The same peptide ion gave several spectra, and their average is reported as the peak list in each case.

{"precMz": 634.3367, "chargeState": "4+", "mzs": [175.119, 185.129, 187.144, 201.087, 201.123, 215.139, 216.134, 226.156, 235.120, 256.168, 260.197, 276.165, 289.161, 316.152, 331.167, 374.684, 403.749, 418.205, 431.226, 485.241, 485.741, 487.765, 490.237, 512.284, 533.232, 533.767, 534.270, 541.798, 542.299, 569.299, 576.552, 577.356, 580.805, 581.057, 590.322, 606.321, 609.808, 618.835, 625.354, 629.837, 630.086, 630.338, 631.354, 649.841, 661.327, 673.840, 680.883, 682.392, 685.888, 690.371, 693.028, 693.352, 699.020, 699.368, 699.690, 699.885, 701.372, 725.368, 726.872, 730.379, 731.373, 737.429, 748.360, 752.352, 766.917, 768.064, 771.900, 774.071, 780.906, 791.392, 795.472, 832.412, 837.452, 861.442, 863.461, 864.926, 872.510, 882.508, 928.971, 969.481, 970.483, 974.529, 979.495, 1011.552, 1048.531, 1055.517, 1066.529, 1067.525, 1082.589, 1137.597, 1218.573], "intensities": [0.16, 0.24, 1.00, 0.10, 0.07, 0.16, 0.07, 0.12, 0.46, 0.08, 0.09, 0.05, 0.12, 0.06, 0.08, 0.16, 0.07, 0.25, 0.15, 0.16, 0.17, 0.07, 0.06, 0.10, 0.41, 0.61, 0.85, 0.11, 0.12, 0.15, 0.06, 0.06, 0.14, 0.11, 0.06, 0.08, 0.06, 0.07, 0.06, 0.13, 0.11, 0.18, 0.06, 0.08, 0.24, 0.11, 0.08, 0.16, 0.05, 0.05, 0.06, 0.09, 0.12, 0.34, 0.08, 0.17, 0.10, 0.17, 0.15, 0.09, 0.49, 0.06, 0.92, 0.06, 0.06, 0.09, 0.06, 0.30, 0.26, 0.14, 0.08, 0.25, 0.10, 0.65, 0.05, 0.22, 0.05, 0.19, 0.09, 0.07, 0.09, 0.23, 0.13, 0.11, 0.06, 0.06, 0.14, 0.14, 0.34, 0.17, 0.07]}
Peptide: TIKPHTKFESEVYILSKDEGGR (0.99)
Modifications: none | Chemical formula: C113H180N30O36 | Monoisotopic mass: 2533.3177 Da | Backbone bonds with an ion: 18 of 21
Assigned peaks:
175.119  y1
187.144  a2
201.123  internal LS
215.139  b2
216.134  internal SK
226.156  internal KP
235.120  internal PH
289.161  y3
316.152  internal SEV
331.167  y6++
374.684  y7++
403.749  b7++
418.205  y4
431.226  y8++
487.765  y9++
533.232  y5
541.798  b9++
542.299  b9++ M+1
569.299  y10++
580.805  y20++++
581.057  y20++++ M+1
618.835  y11++
629.837  prec-H2O++++
630.086  prec-NH3++++
630.338  prec-NH3++++ M+1
649.841  b11++
661.327  y6
690.371  b12-H2O++
699.020  y18+++
699.368  b12++
726.872  y13++
731.373  y19+++
748.360  y7
771.900  b13-H2O++
774.071  y20+++
780.906  b13++
791.392  y14++
837.452  b14++
861.442  y8
864.926  y15++
928.971  y16++
970.483  y17-H2O++
974.529  y9
979.495  y17++
1082.589  b9
1137.597  y10

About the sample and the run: The sample comes from Escherichia coli. Note that fragmentation was by HCD.